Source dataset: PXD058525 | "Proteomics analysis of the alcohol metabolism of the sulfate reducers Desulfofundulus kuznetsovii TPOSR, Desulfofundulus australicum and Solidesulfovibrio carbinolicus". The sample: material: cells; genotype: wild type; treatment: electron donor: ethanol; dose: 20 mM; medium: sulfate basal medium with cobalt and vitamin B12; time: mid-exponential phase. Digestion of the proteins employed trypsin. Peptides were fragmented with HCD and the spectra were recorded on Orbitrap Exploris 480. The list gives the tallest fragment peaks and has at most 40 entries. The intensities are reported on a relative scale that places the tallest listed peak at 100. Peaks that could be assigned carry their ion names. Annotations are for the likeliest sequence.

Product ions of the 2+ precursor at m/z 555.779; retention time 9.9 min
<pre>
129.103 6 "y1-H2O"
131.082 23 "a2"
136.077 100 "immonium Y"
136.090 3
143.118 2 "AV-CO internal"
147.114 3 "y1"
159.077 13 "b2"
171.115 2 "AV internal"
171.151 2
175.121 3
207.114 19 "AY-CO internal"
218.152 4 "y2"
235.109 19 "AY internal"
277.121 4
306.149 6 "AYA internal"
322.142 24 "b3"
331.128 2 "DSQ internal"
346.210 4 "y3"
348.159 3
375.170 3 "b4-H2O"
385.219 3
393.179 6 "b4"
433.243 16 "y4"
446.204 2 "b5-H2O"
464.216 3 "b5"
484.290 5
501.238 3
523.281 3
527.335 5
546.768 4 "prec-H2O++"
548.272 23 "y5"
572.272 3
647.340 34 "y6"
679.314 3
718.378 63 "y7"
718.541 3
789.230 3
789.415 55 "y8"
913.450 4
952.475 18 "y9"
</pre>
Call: SAYAAVDSQAK
Confidence: confident
Lower-ranked matches: -
Modifications: none; Theoretical neutral mass: 1109.5353 Da; Share of listed intensity explained: 90%; Backbone bonds with an ion: 9 of 10; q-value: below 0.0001; Protein match: Chitin deacetylase (C3Y92_16250, A0A4P6HTD0); Protein positions: 129-139